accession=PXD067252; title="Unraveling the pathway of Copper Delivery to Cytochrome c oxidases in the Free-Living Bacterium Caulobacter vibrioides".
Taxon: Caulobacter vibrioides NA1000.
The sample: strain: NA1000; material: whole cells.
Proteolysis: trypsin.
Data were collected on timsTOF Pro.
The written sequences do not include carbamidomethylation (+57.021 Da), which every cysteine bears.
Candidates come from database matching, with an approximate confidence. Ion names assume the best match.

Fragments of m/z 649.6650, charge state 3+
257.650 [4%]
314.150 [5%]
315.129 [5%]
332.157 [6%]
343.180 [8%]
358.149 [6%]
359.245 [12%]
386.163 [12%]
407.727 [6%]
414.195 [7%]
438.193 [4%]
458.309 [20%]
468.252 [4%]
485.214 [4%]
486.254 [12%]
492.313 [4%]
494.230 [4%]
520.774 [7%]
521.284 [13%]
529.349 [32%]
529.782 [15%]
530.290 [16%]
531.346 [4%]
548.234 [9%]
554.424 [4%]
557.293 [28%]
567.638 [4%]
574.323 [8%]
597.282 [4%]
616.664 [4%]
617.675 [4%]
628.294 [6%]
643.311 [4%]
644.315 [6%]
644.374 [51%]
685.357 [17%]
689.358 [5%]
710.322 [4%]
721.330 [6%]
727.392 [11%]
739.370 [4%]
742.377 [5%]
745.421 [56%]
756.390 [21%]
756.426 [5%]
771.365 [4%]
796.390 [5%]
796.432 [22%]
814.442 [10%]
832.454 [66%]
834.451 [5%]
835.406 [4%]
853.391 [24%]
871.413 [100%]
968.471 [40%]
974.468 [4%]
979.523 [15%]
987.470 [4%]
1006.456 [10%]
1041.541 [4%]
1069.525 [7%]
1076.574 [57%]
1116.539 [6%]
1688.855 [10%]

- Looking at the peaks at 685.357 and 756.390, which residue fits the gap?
  Gap: 71.033 | Match: alanine (A) | Residue mass: 71.037

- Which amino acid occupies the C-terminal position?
  R, arginine.

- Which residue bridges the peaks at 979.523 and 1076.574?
  Observed difference: 97.051. Matching residue: proline (P). Residue mass: 97.053.

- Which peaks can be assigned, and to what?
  [(458.309, "y4"), (529.349, "y5 +A"), (644.374, "y6 +D"), (745.421, "y7 +T"), (832.454, "y8 +S"), (979.523, "y9 +F"), (1076.574, "y10 +P"), (486.254, "b4"), (557.293, "b5 +A"), (685.357, "b6 +Q"), (343.180, "b6^2"), (756.390, "b7 +A"), (871.413, "b8 +D"), (968.471, "b9 +P"), (814.442, "y8-18"), (407.727, "y8-18^2"), (529.782, "y10-18^2"), (739.370, "b7-17"), (643.311, "b12-18^2"), (315.129, "internal QAD"), (548.234, "internal PFSTD")]

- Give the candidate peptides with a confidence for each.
  KDLEAQADPFSTDAVALR
P(correct): 99%

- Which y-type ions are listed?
  y4, y5, y6, y7, y8, y9 and y10.

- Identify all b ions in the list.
  b4, b5, b6, b7, b8 and b9.

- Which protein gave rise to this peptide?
  Cytochrome cbb3 oxidase, cytochrome c subunit ccoO (ccoO, A0A0H3C6N3), residues 180 to 197.